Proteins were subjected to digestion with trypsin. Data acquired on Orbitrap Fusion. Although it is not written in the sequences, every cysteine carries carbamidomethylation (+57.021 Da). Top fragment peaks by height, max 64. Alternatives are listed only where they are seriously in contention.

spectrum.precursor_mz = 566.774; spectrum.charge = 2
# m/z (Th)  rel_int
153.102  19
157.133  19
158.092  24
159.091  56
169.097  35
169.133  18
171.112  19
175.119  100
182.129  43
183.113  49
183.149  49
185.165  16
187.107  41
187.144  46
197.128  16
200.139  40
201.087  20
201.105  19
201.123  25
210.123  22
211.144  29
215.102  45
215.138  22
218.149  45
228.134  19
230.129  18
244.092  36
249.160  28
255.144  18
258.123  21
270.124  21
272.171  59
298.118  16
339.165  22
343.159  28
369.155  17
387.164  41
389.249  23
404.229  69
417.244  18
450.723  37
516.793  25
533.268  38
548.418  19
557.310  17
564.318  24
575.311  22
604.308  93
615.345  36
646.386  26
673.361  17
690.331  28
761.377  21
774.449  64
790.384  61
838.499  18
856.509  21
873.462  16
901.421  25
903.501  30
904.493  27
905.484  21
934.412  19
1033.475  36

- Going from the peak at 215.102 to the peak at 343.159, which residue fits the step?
  The gap equals 128.057 and corresponds to glutamine (Q), which has a residue mass of 128.059.

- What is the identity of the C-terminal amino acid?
  Lysine, written K.

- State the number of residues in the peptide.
  Residues: 9.

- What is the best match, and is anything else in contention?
  VDQWAEWAK
Probability correct: 0.99

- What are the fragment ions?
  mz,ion
159.091,imm. W
187.107,a2
200.139,y2-H2O
201.123,y2-NH3
215.102,b2
218.149,y2
343.159,b3
369.155,int(WAE-H2O)
387.164,int(WAE)
404.229,y3
450.723,y7-H2O++
533.268,y4
604.308,y5
790.384,y6
901.421,y7-NH3
1033.475,y8

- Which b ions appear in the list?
  b2 and b3.

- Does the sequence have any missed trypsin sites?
  No.

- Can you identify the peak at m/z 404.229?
  The ion at m/z 404.229 is y3, corresponding to the last 3 residues (WAK), charge 1+.

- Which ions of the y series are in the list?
  y2, y3, y4, y5, y6 and y8.